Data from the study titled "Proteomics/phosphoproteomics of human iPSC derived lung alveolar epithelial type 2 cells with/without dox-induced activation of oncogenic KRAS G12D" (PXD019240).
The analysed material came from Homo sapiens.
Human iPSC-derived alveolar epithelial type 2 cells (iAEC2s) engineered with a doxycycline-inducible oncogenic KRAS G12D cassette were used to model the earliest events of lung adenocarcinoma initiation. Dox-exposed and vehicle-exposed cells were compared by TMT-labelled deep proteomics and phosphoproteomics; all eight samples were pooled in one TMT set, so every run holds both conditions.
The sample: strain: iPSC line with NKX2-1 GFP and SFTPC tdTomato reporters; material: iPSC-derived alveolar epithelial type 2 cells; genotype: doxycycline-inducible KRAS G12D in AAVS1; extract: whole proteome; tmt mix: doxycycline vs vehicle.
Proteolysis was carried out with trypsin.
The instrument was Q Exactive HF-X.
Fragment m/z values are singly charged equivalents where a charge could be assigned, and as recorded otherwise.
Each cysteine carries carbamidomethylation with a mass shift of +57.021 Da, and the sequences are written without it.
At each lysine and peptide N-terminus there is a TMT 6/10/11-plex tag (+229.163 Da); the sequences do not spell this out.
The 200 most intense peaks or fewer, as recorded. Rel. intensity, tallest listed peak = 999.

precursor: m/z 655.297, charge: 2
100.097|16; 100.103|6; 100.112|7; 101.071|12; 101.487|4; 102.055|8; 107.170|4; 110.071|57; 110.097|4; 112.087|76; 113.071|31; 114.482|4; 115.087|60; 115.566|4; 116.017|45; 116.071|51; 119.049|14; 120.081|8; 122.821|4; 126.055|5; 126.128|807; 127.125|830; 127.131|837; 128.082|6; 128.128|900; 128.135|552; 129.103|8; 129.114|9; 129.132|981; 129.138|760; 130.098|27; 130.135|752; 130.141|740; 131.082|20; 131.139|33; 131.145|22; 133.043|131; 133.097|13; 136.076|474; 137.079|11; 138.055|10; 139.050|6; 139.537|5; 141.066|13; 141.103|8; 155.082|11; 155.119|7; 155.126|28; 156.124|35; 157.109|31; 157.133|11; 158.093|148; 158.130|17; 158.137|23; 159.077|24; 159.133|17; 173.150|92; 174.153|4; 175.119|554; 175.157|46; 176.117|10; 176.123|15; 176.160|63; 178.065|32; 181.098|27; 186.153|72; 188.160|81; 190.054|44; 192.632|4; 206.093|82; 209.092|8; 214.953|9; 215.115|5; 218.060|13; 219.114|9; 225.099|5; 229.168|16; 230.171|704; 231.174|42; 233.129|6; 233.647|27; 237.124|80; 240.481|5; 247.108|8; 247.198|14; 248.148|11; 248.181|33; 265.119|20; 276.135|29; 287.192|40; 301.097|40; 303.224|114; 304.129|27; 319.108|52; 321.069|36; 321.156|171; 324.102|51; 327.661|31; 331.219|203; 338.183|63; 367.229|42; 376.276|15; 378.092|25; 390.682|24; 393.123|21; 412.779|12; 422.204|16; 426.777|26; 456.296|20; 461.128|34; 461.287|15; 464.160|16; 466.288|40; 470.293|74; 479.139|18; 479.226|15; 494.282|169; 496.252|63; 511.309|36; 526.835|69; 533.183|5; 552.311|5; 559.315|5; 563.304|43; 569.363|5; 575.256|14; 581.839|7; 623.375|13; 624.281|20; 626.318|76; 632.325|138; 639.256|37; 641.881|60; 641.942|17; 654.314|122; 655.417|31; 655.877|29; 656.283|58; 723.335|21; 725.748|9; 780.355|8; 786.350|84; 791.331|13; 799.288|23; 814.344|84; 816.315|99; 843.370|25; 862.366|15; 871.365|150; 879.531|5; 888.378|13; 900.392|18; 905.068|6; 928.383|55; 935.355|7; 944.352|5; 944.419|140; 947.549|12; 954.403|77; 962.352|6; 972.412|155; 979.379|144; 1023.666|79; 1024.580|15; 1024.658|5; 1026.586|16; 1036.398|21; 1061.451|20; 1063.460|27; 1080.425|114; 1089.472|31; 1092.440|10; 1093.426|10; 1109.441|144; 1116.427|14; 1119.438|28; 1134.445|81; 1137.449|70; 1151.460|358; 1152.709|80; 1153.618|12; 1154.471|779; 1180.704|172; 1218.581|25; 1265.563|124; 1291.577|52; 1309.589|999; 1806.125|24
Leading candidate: TYCCGTYR
P(correct): 99%
Close rivals: -
Elemental formula: C52[13C]4H85N14[15N]O17S2
Matched intensity: 71%
From protein: Lysine-specific demethylase 9 (RSBN1, Q5VWQ0)
Location: 463-470
Organism: Homo sapiens
Neutral mass: 1308.579 Da
Residues the ladder does not order: none
Annotated peaks: 112.09 [imm R-NH3], 126.13 [reporter], 127.13 [reporter], 127.13 [reporter], 128.13 [reporter], 128.14 [reporter], 129.11 [imm R], 129.13 [reporter], 129.14 [reporter], 130.14 [reporter], 130.14 [reporter], 131.14 [reporter], 131.15 [reporter], 133.04 [imm C(cam)], 136.08 [imm Y], 137.08 [imm Y 13C], 157.11 [y1-H2O], 158.09 [y1-NH3], 175.12 [y1], 176.12 [y1 13C], 230.17 [tag ion], 231.17 [tag ion 13C], 301.10 [internal-CGT-H2O], 303.22 [a1], 319.11 [internal-CGT], 321.16 [y2-NH3], 331.22 [b1], 338.18 [y2], 378.09 [internal-CCG], 422.20 [y3-NH3], 466.29 [a2], 479.14 [internal-CCGT], 479.23 [y4-NH3], 494.28 [b2], 496.25 [y4], 626.32 [a3], 639.26 [y5-NH3], 786.35 [a4], 799.29 [y6-NH3], 814.34 [b4], 816.32 [y6], 843.37 [a5], 871.37 [b5], 944.42 [a6], 954.40 [b6-H2O], 962.35 [y7-NH3], 972.41 [b6], 979.38 [y7], 1309.59 [p]